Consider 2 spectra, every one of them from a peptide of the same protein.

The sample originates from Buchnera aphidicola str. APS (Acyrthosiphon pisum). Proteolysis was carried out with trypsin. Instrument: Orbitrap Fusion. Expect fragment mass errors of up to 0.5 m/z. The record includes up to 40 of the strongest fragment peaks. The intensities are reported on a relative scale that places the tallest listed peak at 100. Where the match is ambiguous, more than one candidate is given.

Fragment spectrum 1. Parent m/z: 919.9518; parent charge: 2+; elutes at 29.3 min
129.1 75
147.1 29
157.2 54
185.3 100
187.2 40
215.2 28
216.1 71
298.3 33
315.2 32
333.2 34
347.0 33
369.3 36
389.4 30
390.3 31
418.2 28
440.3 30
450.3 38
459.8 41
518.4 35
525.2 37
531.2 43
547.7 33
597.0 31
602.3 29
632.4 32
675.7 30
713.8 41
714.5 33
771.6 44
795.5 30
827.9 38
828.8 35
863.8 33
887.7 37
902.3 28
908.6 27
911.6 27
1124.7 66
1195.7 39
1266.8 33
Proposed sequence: LAIDC[Carbamidomethyl]AASELYNKNEK (99%)
Fragment ions:
129.1 75 y1-18
147.1 29 y1
157.2 54 a2
185.3 100 b2
187.2 40 ?
215.2 28 ?
216.1 71 ?
298.3 33 b3
315.2 32 ?
333.2 34 ?
347.0 33 ?
369.3 36 ?
389.4 30 ?
390.3 31 y3
418.2 28 ?
440.3 30 ?
450.3 38 ?
459.8 41 ?
518.4 35 y4
525.2 37 ?
531.2 43 ?
547.7 33 ?
597.0 31 ?
602.3 29 ?
632.4 32 y5
675.7 30 ?
713.8 41 ?
714.5 33 ?
771.6 44 y13^2+
795.5 30 y6
827.9 38 y14^2+
828.8 35 ?
863.8 33 y15^2+
887.7 37 ?
902.3 28 ?
908.6 27 y7
911.6 27 ?
1124.7 66 y9
1195.7 39 y10
1266.8 33 y11

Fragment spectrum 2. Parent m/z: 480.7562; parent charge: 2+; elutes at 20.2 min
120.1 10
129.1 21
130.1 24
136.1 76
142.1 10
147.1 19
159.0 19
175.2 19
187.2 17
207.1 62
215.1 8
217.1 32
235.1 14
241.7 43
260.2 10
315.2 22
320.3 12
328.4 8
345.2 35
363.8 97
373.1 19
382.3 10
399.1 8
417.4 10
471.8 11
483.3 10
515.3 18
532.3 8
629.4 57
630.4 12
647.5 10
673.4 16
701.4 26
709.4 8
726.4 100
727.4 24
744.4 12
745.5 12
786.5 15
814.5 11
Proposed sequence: YAPFHGLR (99%)
Fragment ions:
120.1 10 Imm-F
129.1 21 ?
130.1 24 ?
136.1 76 ?
142.1 10 ?
147.1 19 ?
159.0 19 ?
175.2 19 y1
187.2 17 ?
207.1 62 a2
215.1 8 ?
217.1 32 b2-18
235.1 14 b2
241.7 43 y4^2+
260.2 10 ?
315.2 22 y5^2+ or b3-17
320.3 12 ?
328.4 8 ?
345.2 35 y3
363.8 97 y6^2+
373.1 19 ?
382.3 10 ?
399.1 8 y7^2+
417.4 10 ?
471.8 11 precursor-18^2+
483.3 10 ?
515.3 18 ?
532.3 8 ?
629.4 57 y5
630.4 12 y5 13C
647.5 10 ?
673.4 16 b6
701.4 26 ?
709.4 8 y6-17
726.4 100 y6
727.4 24 y6 13C
744.4 12 ?
745.5 12 ?
786.5 15 b7
814.5 11 ?

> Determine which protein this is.
Enolase (eno, P57492).

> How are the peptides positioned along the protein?
LAIDCAASELYNKNEK (243-258), YAPFHGLR (421-428).

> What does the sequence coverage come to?
6% of the sequence (24 out of 434 residues).